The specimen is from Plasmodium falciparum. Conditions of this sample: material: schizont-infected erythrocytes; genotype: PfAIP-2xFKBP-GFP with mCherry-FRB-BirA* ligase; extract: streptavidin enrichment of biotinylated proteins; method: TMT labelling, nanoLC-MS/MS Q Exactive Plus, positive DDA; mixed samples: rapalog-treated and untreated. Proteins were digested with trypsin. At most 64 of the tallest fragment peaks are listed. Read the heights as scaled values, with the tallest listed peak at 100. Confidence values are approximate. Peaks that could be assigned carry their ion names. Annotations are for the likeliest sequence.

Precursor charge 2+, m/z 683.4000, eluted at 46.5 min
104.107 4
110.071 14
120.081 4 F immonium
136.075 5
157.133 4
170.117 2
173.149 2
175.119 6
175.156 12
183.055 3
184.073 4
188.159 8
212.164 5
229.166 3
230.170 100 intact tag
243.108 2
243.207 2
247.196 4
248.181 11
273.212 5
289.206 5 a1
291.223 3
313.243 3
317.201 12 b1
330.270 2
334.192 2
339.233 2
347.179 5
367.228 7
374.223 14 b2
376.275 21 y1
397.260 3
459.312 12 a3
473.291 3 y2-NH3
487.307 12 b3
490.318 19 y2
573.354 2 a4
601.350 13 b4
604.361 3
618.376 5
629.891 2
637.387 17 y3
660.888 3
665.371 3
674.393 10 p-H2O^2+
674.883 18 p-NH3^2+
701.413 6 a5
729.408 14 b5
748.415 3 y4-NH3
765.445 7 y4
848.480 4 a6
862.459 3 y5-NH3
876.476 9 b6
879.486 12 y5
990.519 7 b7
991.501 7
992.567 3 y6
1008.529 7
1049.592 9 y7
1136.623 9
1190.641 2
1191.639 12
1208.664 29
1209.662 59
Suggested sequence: [TMT6plex]-SGINQFNK[TMT6plex]
Estimated probability: 99%
Modifications: a TMT 6/10/11-plex tag on the N-terminus and a TMT 6/10/11-plex tag on K8 | Formula: C55[13C]8H102N14[15N]2O17 | Precursor mass error: +2.7 ppm | Cleavages seen: 7 of 7 | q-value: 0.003 | Organism: Plasmodium falciparum | Measured neutral mass: 1364.785 Da | Specificity: one end was not made by the enzyme | Residues whose order the peaks leave open: none